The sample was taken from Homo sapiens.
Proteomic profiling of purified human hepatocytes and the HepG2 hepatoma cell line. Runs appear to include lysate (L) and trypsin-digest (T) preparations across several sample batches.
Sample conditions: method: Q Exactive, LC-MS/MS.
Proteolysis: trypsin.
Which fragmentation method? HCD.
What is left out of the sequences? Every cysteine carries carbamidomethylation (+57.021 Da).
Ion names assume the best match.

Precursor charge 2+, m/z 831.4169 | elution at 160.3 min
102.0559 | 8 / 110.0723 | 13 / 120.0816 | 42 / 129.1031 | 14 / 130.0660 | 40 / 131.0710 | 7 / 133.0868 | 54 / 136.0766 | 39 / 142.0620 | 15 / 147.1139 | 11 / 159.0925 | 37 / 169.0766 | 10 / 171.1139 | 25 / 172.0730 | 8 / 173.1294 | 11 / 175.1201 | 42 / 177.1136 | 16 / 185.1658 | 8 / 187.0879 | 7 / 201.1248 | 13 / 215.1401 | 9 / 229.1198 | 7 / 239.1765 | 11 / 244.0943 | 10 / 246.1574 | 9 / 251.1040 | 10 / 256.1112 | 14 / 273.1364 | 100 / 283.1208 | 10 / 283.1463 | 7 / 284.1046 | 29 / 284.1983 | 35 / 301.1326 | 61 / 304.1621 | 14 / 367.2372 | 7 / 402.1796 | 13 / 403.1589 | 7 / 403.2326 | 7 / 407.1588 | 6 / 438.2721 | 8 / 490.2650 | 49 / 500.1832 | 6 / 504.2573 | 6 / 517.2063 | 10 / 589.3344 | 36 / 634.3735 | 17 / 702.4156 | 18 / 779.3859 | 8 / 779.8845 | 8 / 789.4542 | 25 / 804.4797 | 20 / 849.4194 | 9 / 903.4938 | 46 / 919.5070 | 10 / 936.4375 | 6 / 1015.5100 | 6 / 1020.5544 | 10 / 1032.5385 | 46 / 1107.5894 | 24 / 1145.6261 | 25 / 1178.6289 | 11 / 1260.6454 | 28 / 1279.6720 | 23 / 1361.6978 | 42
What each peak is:
| m/z | ion |
|---|---|
| 175.1201 | y(1) |
| 304.1621 | y(2) |
| 403.2326 | y(3) |
| 490.2650 | y(4) |
| 589.3344 | y(5) |
| 702.4156 | y(6) |
| 789.4542 | y(7) |
| 903.4938 | y(8) |
| 1032.5385 | y(9) |
| 1145.6261 | y(10) |
| 1260.6454 | y(11) |
| 1361.6978 | y(12) |
| 301.1326 | b(2) |
| 402.1796 | b(3) |
| 517.2063 | b(4) |
| 1015.5100 | y(9)-NH3 |
| 283.1208 | b(2)-H2O |
| 284.1046 | b(2)-NH3 |
| 500.1832 | b(4)-NH3 |
| 273.1364 | a(2) |
| 173.1294 | internal SI-CO |
| 201.1248 | internal SI |
| 229.1198 | internal DL |
| 244.0943 | internal EN |
| 102.0559 | immonium E |
| 159.0925 | immonium W |
Likeliest peptide: NWTDLENSIVSVER (confidence 0.99)
Mods: none; Chemical formula: C71H112N20O26; Mass error: +8.2 ppm; Intensity explained: 54%; Organism: Homo sapiens; Precursor neutral mass: 1660.819 Da; Stretches of unproven order: N1-W2